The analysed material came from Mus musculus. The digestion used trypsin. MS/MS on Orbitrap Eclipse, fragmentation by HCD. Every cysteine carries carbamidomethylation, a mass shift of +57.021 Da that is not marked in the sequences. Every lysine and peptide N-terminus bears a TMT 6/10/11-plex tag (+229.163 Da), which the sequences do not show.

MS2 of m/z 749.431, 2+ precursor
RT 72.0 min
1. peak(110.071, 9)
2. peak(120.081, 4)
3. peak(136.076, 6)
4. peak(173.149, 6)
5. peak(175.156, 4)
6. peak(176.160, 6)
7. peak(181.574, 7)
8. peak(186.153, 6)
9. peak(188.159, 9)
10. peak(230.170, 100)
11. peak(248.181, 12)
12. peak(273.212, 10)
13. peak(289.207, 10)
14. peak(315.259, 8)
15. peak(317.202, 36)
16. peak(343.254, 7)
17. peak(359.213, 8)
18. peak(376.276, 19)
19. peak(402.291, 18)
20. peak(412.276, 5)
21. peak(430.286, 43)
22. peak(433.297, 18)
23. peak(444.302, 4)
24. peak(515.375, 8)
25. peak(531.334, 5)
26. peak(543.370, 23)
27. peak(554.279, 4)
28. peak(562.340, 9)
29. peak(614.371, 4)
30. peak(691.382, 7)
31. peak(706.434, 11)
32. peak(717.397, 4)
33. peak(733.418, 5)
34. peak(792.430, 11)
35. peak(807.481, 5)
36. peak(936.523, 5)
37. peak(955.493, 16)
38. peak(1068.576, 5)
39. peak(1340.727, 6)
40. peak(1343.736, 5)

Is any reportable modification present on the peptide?
No, none to report.

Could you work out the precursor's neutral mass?
Evaluating 2 × (m/z − 1.00728) gives 1496.847 Da.

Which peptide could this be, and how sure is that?
SLIYTEEGK
Reliability: 99%
Other candidates: none found

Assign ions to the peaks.
* 136.076 = immonium Y
* 230.170 = whole tag
* 289.207 = a1
* 317.202 = b1
* 376.276 = y1
* 402.291 = a2
* 412.276 = b2-H2O
* 430.286 = b2
* 433.297 = y2
* 515.375 = a3
* 543.370 = b3
* 562.340 = y3
* 691.382 = y4
* 706.434 = b4
* 792.430 = y5
* 807.481 = b5
* 936.523 = b6
* 955.493 = y6
* 1068.576 = y7

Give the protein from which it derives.
Netrin-G1 (Ntng1, Q8R4G0), residues 35 to 43.

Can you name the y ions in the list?
y1, y2, y3, y4, y5, y6 and y7.